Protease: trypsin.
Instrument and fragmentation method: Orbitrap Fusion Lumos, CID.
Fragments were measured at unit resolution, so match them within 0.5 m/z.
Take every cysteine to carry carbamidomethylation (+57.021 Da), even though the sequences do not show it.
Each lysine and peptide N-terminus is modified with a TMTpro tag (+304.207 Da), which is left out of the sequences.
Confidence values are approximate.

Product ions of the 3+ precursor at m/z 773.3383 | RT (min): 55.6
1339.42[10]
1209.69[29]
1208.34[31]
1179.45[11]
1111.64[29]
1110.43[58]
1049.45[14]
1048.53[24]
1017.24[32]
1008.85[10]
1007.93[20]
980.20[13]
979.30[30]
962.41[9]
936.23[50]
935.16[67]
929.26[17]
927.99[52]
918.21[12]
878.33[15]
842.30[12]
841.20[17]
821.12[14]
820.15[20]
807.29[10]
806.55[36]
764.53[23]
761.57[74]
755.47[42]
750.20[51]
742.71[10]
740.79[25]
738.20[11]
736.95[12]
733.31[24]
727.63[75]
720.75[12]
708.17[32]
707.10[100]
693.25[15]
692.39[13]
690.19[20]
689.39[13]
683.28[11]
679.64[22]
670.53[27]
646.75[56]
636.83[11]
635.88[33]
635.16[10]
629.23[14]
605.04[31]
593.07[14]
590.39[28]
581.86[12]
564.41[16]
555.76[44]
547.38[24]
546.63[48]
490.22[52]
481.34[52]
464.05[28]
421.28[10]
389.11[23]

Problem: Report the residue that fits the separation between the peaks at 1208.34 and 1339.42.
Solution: Difference 131.08, in line with methionine (M) (residue mass 131.04).

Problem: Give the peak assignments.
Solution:
| m/z | ion |
|---|---|
| 464.05 | y_3 |
| 593.07 | y_4 |
| 605.04 | y_9++ |
| 635.16 | b_3 |
| 635.88 | b_8++ |
| 683.28 | b_9-H2O++ |
| 692.39 | b_9++ |
| 707.10 | y_5 |
| 708.17 | y_5 iso1 |
| 720.75 | y_11++ |
| 740.79 | b_10-H2O++ |
| 750.20 | b_4 |
| 806.55 | b_11++ |
| 820.15 | y_6 |
| 878.33 | b_5 |
| 918.21 | y_7-NH3 |
| 927.99 | b_13++ |
| 935.16 | y_7 |
| 936.23 | y_7 iso1 |
| 979.30 | b_6 |
| 980.20 | b_6 iso1 |
| 1007.93 | b_14++ |
| 1110.43 | b_7 |
| 1208.34 | y_9 |
| 1339.42 | y_10 |

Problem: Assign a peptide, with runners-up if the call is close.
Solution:
1) TNDDQTMCLDINECER - very strong

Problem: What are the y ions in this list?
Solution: y3, y4, y5, y6, y7, y9, y10 and y11.

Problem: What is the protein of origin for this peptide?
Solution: Fibrillin-1 (FBN1, P35555), residues 1882 to 1897.

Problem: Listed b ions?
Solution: b3, b4, b5, b6, b7, b8, b9, b11, b13 and b14.

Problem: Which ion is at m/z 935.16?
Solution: m/z: 935.16 | Ion: y_7 | Description: the last 7 residues (DINECER), charge 1+